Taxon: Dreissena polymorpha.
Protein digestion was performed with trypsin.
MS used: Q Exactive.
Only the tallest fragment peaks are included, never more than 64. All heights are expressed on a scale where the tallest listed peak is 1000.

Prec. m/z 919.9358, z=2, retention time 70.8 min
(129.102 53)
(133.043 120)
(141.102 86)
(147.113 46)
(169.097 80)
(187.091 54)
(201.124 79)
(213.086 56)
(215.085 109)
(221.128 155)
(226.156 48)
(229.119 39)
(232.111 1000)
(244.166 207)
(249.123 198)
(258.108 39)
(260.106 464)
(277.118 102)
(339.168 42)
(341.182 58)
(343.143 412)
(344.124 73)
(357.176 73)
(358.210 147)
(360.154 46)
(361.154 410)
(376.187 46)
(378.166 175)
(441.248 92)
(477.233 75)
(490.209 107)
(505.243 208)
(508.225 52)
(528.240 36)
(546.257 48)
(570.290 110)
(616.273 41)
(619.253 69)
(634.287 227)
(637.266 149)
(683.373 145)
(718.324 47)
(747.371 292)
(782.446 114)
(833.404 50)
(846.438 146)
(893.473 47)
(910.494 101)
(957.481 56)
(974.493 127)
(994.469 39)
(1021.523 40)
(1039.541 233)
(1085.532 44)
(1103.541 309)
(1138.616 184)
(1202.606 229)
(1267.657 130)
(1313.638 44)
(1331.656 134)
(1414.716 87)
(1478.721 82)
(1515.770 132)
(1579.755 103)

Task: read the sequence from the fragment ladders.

Precursor: m/z 919.9358; charge: 2+; neutral mass: 1837.857 Da.

y ions: C-terminus first, starting mass water plus a proton (19.018):
y1 147.113: +128.095 = K
y2 244.166: +97.053 = P
y3 358.210: +114.044 = N
y4 505.243: +147.033 = M(+15.99)
y5 634.287: +129.044 = E
y6 747.371: +113.084 = L/I
y7 846.438: +99.067 = V
y8 974.493: +128.055 = Q
y9 1103.541: +129.048 = E
y10 1202.606: +99.065 = V
y11 1331.656: +129.050 = E
y12 1478.721: +147.065 = F
y13 1579.755: +101.034 = T
What is left from the last y ion to MH+: 259.11 = a mass that would fit C(+57.02) + V, or M + Q

b series, read from the N-terminus, starting from a proton (1.007):
b2 260.106: +259.099 = a mass that would fit C(+57.02) + V, or M + Q
b3 361.154: +101.048 = T
b4 508.225: +147.071 = F
b5 637.266: +129.041 = E

What the steps support is [259.099 Da]TFEVEQVLEM(ox)NPK; they leave the rest open. L = Leu or Ile.

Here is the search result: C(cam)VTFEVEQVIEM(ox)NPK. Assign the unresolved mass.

259.099: C(cam)V, 259.099 by calculation
Its calculated mass is 1837.859 Da, and the precursor gives 1837.857.

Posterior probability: 0.99
Fragment ions:
147.113	y1
244.166	y2
358.210	y3
505.243	y4
634.287	y5
747.371	y6
846.438	y7
974.493	y8
1103.541	y9
1202.606	y10
1331.656	y11
1478.721	y12
1579.755	y13
260.106	b2
361.154	b3
508.225	b4
637.266	b5
129.102	y1-H2O
226.156	y2-H2O
341.182	y3-NH3
441.248	y4-CH4SO
570.290	y5-CH4SO
616.273	y5-H2O
683.373	y6-CH4SO
910.494	y8-CH4SO
1039.541	y9-CH4SO
1085.532	y9-H2O
1138.616	y10-CH4SO
1267.657	y11-CH4SO
1313.638	y11-H2O
1414.716	y12-CH4SO
1515.770	y13-CH4SO
343.143	b3-H2O
490.209	b4-H2O
619.253	b5-H2O
718.324	b6-H2O
133.043	a1
232.111	a2
201.124	internal VT
221.128	internal TF-CO
229.119	internal EV
249.123	internal TF
258.108	internal EQ
277.118	internal FE
339.168	internal VEQ-H2O
357.176	internal VEQ
360.154	internal TFE-H2O
376.187	internal FEV
378.166	internal TFE
477.233	internal VTFE